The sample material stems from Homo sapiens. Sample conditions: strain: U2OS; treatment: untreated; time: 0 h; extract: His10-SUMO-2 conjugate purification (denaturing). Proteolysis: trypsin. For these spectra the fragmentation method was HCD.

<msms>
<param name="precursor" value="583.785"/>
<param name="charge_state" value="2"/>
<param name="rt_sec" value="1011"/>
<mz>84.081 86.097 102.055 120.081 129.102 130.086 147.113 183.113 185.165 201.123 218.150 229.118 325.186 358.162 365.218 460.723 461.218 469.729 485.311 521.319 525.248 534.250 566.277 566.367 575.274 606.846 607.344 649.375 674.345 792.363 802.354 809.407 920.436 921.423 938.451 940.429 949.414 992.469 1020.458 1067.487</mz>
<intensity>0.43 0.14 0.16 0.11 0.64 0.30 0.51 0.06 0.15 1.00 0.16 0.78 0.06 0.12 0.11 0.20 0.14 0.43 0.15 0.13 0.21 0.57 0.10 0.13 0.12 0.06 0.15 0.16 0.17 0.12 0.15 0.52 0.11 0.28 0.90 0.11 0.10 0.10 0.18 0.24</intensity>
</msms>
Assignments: {"84.081": "imm K-NH3", "102.055": "imm E", "120.081": "imm F", "129.102": "y1-H2O+", "130.086": "y1-NH3+", "147.113": "y1+", "201.123": "a2+", "218.150": "y2+", "229.118": "b2+", "358.162": "b3+", "365.218": "y3+", "460.723": "y7-H2O++", "461.218": "y7-NH3++", "469.729": "y7++", "521.319": "y4+", "525.248": "y8-H2O++", "534.250": "y8++", "575.274": "precursor-NH3++", "649.375": "y5+", "802.354": "b6+", "809.407": "y6+", "920.436": "y7-H2O+", "921.423": "y7-NH3+", "938.451": "y7+", "949.414": "b7+", "1020.458": "b8+", "1067.487": "y8+"}
Putative IDs:
1. VEEC[Carbamidomethyl]QRFAK [0.99]
Modifications: carbamidomethylation on C4
Chemical formula: C49H79N15O16S
Theoretical neutral mass: 1165.5550 Da
Bond coverage: 8 of 8
Neutral mass: 1165.555 Da
Order not fixed by the main ion series: none